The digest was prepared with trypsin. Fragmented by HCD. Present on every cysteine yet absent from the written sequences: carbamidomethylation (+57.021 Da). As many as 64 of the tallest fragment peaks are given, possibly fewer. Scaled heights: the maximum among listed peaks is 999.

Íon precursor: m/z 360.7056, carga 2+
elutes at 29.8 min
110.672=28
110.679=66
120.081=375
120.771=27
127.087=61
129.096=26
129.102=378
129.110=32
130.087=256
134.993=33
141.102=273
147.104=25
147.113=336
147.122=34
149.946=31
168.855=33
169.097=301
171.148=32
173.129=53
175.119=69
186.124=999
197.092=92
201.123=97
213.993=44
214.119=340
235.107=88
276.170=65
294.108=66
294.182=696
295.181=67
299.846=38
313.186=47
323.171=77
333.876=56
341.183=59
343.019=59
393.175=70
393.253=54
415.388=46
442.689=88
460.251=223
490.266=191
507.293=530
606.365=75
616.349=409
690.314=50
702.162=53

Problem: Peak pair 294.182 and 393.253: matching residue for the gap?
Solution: Between the peaks lies a gap of 99.071, matching valine (V), for which the residue mass is 99.068.

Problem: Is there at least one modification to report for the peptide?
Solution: No modification to report.

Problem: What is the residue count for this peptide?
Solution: Residue count: 6.

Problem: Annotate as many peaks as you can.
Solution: y1 147.11, y2 294.18, y3 393.25, y4 507.29, y5 606.37, b2 214.12, y1-H2O 129.10, y1-NH3 130.09, y2-H2O 276.17, y4-NH3 490.27, b2-NH3 197.09, a2 186.12, int. VNV 313.19, imm F 120.08

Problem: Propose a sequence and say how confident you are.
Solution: {"NVNVFK": "confident, 99%"}